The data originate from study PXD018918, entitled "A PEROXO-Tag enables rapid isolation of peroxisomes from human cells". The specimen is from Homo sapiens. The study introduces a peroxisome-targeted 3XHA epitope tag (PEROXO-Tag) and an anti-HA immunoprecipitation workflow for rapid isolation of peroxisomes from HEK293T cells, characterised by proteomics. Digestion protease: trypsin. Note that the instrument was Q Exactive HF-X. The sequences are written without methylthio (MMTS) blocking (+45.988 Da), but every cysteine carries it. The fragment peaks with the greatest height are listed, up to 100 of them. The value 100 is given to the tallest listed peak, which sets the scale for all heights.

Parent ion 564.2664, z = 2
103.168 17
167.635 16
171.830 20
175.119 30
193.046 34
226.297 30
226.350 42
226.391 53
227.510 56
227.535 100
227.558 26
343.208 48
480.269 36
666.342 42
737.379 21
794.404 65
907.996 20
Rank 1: ACIGAWHPAR
Match confidence: 0.99
Next best: n/a
Error: +1.6 ppm
Bond coverage: 6 of 9
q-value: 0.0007
Residues whose order the peaks leave open: A1-I3, P8-A9
Labelled peaks:
| m/z | ion |
|---|---|
| 175.119 | y1 |
| 193.046 | a2 |
| 343.208 | y3 |
| 480.269 | y4 |
| 666.342 | y5 |
| 737.379 | y6 |
| 794.404 | y7 |